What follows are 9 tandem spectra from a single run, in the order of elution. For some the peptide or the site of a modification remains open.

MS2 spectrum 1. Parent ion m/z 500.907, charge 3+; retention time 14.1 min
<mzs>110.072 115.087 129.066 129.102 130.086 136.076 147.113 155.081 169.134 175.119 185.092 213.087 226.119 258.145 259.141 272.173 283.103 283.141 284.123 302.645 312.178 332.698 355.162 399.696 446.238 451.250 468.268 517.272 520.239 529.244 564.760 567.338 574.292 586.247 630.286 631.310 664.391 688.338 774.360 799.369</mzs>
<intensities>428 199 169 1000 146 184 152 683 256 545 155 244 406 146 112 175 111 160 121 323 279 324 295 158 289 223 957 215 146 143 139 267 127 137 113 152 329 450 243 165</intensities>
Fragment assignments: 129.102 (y1-H2O) | 688.338 (y8) | 446.238 (y4) | 517.272 (y5) | 799.369 (y9-NH3) | 147.113 (y1) | 631.310 (y7) | 130.086 (y1-NH3) | 258.145 (y2-NH3) | 586.247 (b6) | 574.292 (y6) | 259.141 (y5 2+)
Likeliest peptide: SGPQESVQGGGAGNQK
Confidence: 90%

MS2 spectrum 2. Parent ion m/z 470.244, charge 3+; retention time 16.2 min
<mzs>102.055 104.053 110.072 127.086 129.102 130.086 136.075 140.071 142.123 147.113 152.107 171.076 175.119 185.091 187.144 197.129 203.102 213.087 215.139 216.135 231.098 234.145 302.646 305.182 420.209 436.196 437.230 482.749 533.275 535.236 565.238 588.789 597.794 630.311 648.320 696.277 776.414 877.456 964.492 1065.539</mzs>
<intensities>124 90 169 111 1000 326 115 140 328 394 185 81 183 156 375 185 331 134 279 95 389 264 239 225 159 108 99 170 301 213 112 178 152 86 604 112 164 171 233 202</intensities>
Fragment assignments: 129.102 (y1-H2O) | 648.320 (y6) | 147.113 (y1) | 231.098 (int. TE) | 187.144 (a2) | 203.102 (int. TE-CO) | 130.086 (y1-NH3) | 533.275 (y10 2+) | 215.139 (b2) | 234.145 (y2) | 964.492 (y9) | 305.182 (y3) | 535.236 (y5) | 1065.539 (y10) | 197.129 (b2-H2O) | 588.789 (y11-H2O 2+) | 877.456 (y8) | 482.749 (y9 2+) | 776.414 (y7) | 420.209 (y4) | 597.794 (y11 2+) | 213.087 (int. TE-H2O) | 102.055 (imm. E) | 216.135 (y2-H2O) | 630.311 (y6-H2O)
Likeliest peptide: LTETSTKLDDASK
Confidence: 99%

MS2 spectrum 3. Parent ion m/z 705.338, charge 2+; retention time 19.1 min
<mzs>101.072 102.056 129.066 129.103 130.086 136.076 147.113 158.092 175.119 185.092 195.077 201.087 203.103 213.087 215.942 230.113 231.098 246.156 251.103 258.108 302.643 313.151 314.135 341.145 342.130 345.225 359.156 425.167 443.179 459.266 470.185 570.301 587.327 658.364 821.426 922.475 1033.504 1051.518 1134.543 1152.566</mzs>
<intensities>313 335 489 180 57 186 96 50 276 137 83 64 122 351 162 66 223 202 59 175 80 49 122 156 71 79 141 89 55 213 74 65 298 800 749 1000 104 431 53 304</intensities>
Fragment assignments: 922.475 (y8) | 658.364 (y6) | 821.426 (y7) | 129.066 (b2) | 1051.518 (y9) | 213.087 (int. ET-H2O) | 102.056 (imm. E) | 101.072 (a2) | 1152.566 (y10) | 587.327 (y5) | 175.119 (y1) | 231.098 (int. ET) | 459.266 (y4) | 246.156 (y2) | 136.076 (imm. Y) | 258.108 (b3) | 341.145 (b4-H2O) | 359.156 (b4) | 203.103 (int. ET-CO) | 1033.504 (y9-H2O) | 345.225 (y3) | 470.185 (b5-H2O) | 230.113 (a3) | 570.301 (y5-NH3) | 201.087 (int. AE) | 158.092 (y1-NH3)
Likeliest peptide: GAETETYAQNVAR
Confidence: 99%

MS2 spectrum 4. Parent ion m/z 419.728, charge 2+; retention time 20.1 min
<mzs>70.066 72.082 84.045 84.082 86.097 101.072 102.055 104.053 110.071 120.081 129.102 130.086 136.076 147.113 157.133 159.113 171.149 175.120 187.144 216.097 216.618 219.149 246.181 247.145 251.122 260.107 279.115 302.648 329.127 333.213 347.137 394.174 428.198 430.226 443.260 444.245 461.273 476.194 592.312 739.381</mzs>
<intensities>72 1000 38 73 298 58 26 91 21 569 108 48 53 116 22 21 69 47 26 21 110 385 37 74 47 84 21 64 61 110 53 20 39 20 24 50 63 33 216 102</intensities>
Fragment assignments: 72.082 (imm. V) | 120.081 (imm. F) | 219.149 (a2) | 592.312 (y5) | 147.113 (y1) | 333.213 (y3) | 129.102 (y1-H2O) | 739.381 (y6) | 104.053 (imm. M) | 260.107 (int. MQ) | 247.145 (b2) | 84.082 (imm. K-NH3) | 461.273 (y4) | 329.127 (int. MQS-H2O) | 101.072 (imm. Q) | 347.137 (int. MQS) | 444.245 (y4-NH3) | 130.086 (y1-NH3) | 251.122 (int. FM-CO) | 84.045 (imm. Q-NH3) | 246.181 (y2) | 443.260 (y4-H2O) | 279.115 (int. FM) | 216.097 (int. QS)
Likeliest peptide: VFMQSVK
Confidence: 99%

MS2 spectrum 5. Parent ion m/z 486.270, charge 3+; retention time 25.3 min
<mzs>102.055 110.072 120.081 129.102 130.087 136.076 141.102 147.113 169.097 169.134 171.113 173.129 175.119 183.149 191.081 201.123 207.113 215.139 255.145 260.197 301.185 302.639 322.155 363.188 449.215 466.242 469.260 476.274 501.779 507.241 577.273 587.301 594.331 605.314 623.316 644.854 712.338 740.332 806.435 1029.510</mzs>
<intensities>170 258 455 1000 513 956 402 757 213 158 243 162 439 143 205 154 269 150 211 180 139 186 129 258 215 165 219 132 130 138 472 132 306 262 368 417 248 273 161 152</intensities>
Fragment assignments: 129.102 (y1-H2O) | 147.113 (y1) | 130.087 (y1-NH3) | 120.081 (imm. F) | 644.854 (y11 2+) | 141.102 (a2) | 594.331 (y10 2+) | 169.097 (b2) | 260.197 (y2) | 102.055 (imm. E)
Likeliest peptide: APTGPFNRENLIK
Confidence: 90%
Probable co-eluting peptide: RYEQYIELSEK, 3+, precursor 486.58. Ions: 363.188 (y3) | 449.215 (b3) | 476.274 (y4) | 577.273 (b4) | 605.314 (y5) | 740.332 (b5)

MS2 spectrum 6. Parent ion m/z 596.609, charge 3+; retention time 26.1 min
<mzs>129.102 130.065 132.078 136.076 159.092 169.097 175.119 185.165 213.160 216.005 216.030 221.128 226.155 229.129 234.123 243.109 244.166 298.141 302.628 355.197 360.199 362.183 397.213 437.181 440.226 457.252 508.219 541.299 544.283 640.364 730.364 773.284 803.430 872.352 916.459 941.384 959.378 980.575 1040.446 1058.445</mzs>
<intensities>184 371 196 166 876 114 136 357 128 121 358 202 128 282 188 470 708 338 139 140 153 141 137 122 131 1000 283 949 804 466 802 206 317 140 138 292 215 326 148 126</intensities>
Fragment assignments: 457.252 (y4) | 159.092 (imm. W) | 544.283 (y5) | 730.364 (y6) | 243.109 (b2) | 229.129 (y4 2+) | 959.378 (b8) | 773.284 (b6) | 136.076 (imm. Y) | 360.199 (y3) | 1040.446 (b9-H2O) | 872.352 (b7) | 916.459 (y8) | 175.119 (y1) | 440.226 (y4-NH3) | 1058.445 (b9)
Likeliest peptide: NQYDHDVSVWSPQGR
Confidence: 99%

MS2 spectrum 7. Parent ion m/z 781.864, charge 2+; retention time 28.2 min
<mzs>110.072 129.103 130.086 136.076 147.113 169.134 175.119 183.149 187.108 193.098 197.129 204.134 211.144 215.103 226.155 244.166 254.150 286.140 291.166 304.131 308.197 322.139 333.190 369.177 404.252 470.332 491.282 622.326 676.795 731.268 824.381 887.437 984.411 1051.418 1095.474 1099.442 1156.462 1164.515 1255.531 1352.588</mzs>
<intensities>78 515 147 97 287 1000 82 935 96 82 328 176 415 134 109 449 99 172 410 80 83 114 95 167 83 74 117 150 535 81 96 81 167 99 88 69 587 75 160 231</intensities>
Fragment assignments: 286.140 (b3) | 215.103 (b2) | 1051.418 (y8) | 187.108 (a2) | 175.119 (y1) | 110.072 (imm. H)
Likeliest peptide: DVAILGC[Carbamidomethyl]NHTFC[Carbamidomethyl]R
Confidence: 80%
Competing matches: MQNGSDPREGSLSGK (prob. 10%)

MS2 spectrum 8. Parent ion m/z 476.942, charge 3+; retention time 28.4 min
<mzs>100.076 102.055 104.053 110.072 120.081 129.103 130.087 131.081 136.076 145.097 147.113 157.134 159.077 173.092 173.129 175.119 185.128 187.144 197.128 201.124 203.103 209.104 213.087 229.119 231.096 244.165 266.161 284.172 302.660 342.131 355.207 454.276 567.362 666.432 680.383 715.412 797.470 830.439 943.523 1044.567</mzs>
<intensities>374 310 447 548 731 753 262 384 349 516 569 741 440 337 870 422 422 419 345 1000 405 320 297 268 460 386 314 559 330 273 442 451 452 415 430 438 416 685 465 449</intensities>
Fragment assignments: 129.103 (y1-H2O) | 157.134 (a2) | 830.439 (y7) | 147.113 (y1) | 943.523 (y8) | 1044.567 (y9) | 715.412 (y6) | 185.128 (b2) | 244.165 (y2) | 130.087 (y1-NH3)
Likeliest peptide: IASLTLDSDRLPK
Confidence: 99%
Probable co-eluting peptide: ATETEVMVIVAHK, 3+, precursor 476.59. Ions: 173.092 (b2) | 284.172 (y2) | 355.207 (y3) | 454.276 (y4) | 567.362 (y5) | 666.432 (y6) | 797.470 (y7)

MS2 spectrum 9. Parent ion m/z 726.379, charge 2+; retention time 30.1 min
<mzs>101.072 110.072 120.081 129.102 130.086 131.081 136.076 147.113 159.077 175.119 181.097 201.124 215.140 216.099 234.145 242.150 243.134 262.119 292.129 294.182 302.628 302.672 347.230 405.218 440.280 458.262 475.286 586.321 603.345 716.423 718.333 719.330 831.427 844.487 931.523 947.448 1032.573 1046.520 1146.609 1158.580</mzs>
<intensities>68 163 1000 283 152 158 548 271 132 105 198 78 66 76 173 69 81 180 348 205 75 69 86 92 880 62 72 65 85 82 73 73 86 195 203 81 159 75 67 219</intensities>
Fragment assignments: 120.081 (imm. F) | 136.076 (imm. Y) | 129.102 (y1-H2O) | 147.113 (y1) | 1158.580 (b10) | 294.182 (y2) | 130.086 (y1-NH3)
Likeliest peptide: RPYTPVTLDDFK
Confidence: 60%

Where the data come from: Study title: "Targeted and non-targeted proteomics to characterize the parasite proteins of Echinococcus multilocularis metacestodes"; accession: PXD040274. The sample material stems from Echinococcus multilocularis. Conditions of this sample: material: metacestode vesicle tissue; method: nanoLC C18, Q Exactive, data-dependent label-free. Cleavage enzyme: trypsin. The fragmentation method was HCD.